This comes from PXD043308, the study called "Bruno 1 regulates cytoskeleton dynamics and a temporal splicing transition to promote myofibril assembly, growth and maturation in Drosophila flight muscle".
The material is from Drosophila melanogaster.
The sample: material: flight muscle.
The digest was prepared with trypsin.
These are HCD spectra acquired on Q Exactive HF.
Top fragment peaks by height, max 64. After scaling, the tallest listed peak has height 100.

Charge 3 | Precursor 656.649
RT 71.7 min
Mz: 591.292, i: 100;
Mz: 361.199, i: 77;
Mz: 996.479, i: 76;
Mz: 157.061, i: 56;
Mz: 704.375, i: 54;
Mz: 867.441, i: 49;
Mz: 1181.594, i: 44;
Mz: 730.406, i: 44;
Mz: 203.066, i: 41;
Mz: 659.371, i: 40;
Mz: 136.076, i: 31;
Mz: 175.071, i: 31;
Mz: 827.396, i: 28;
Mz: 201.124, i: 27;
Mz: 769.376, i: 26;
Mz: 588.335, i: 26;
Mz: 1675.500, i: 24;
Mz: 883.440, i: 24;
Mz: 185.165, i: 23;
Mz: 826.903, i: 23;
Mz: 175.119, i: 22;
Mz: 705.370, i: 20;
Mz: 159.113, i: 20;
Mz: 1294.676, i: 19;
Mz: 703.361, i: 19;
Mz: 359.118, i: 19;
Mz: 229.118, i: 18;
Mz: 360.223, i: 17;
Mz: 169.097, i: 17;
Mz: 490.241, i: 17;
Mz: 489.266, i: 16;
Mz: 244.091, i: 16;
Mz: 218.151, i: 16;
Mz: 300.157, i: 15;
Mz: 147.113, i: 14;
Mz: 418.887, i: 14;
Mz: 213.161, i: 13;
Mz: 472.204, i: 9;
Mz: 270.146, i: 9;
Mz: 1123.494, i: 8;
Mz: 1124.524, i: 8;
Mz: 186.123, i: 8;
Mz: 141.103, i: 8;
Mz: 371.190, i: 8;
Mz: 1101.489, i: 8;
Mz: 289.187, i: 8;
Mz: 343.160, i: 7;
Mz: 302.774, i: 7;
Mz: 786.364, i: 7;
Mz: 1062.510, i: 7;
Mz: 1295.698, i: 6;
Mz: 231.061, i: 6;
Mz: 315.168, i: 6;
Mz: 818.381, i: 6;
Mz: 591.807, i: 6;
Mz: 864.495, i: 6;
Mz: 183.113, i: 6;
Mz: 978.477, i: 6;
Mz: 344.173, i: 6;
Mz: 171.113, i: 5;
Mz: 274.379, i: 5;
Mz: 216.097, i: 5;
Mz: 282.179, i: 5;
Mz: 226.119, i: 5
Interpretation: SDLDDQLK[Carbamidomethyl]EYITEWR (prob. 90%)
PTMs: carbamidomethylation on K8; Elemental formula: C86H130N22O31; Calculated monoisotopic mass: 1966.9272 Da; Share of listed intensity explained: 59%
Peaks accounted for:
imm Y	136.076
a2	175.071
y1	175.119
DL-CO internal	201.124
b2	203.066
DQ-CO internal	216.097
DL internal	229.118
DD internal	231.061
DQ internal	244.091
K[Carbamidomethyl]E internal	315.168
y2-NH3	344.173
DDQ internal	359.118
y2	361.199
LDDQ internal	472.204
y3	490.241
y4	591.292
y10-NH3(2+)	703.361
y5	704.375
y11(2+)	769.376
y12-NH3(2+)	818.381
y12(2+)	826.903
y6	867.441
y13(2+)	883.440
y7-H2O	978.477
y7	996.479
b9	1101.489
y8	1181.594
y9	1294.676